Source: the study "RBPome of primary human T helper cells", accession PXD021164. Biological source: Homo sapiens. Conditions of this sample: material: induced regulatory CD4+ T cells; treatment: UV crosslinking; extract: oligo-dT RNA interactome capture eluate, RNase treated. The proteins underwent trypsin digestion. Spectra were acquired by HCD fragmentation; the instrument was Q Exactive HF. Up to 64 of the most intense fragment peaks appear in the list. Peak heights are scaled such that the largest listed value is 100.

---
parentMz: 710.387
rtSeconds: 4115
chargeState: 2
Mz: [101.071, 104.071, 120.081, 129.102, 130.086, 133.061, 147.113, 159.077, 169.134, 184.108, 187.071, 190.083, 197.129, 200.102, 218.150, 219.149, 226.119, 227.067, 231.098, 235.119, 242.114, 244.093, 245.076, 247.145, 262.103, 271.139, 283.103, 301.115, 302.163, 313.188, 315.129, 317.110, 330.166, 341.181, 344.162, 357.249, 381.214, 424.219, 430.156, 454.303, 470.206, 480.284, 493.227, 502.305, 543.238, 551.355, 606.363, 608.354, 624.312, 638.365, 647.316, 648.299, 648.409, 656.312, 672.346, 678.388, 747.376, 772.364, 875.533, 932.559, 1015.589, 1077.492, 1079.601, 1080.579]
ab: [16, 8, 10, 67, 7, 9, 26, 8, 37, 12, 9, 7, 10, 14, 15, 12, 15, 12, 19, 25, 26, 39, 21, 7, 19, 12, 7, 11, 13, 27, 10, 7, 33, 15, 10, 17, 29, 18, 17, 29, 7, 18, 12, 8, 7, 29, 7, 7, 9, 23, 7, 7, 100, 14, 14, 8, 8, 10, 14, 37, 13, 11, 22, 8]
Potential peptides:
1) SGPVM[+15.9949]GGGLPPPPIK	firm
Modified residues: oxidation on M5
Molecular formula: C64H106N16O18S
Explained intensity: 47%
Backbone bonds with an ion: 10 of 14
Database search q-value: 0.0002
Residues the ladder does not order: S1-G2, G7-L9, P13-I14
Peak assignments:
ion	m/z
y1-H2O+	129.102
y1-NH3+	130.086
y1+	147.113
b3+	242.114
a4+	313.188
b4+	341.181
internal-PVM[+15.9949]	344.162
y3+	357.249
b5-CH4SO+	424.219
y4+	454.303
b5-H2O+	470.206
internal-PPPPI	502.305
y5+	551.355
y13-CH4SO++	606.363
y13++	638.365
y6+	648.409
p-CH4SO++	678.388
b9+	772.364
y9+	875.533
y10+	932.559
y11-CH4SO+	1015.589
y11+	1079.601